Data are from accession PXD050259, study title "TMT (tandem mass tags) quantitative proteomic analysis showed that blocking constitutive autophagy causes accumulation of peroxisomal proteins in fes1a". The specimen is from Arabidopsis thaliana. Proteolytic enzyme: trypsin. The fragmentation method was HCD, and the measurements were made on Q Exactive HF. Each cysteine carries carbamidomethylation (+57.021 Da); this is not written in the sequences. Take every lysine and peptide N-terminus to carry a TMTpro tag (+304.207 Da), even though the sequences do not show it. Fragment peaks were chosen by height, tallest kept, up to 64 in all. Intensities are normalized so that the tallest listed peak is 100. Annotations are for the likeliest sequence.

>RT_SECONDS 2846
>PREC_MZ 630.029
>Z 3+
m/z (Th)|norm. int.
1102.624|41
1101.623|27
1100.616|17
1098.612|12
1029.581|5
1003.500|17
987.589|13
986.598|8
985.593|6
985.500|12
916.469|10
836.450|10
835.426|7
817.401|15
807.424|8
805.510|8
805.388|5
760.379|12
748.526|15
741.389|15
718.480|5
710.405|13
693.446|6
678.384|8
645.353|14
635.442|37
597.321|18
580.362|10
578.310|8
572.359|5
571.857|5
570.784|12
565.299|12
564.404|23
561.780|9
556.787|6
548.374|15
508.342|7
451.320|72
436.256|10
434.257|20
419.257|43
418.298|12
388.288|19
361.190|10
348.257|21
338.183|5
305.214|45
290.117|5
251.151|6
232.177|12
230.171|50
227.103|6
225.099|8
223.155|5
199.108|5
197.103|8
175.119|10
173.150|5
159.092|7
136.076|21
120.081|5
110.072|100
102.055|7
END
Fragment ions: y1 at 451.320, y2 at 564.404, y3 at 635.442, y4 at 748.526, b1 at 419.257, b3 at 645.353, b4 at 760.379, b5 at 817.401, b6 at 916.469, b7 at 1003.500, b8(2+) at 570.784, y10-17(2+) at 678.384, b7-18 at 985.500, b8-18(2+) at 561.780, int SH-28 at 197.103, int PE-28 at 199.108, int HL-28 at 223.155, int SH at 225.099, int PE at 227.103, int HL at 251.151, int SHL at 338.183, E immonium at 102.055, H immonium at 110.072, tag ion at 305.214
Leading candidate: NPEN(+0.98)GVSHLAIK
Estimated confidence: 99%
Elemental formula: C71[13C]14H140N18[15N]4O25 | Calculated monoisotopic mass: 1887.0711 Da | Share of listed intensity explained: 50% | Bond coverage: 10 of 11 | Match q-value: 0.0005 | Residues whose order the peaks leave open: P2-E3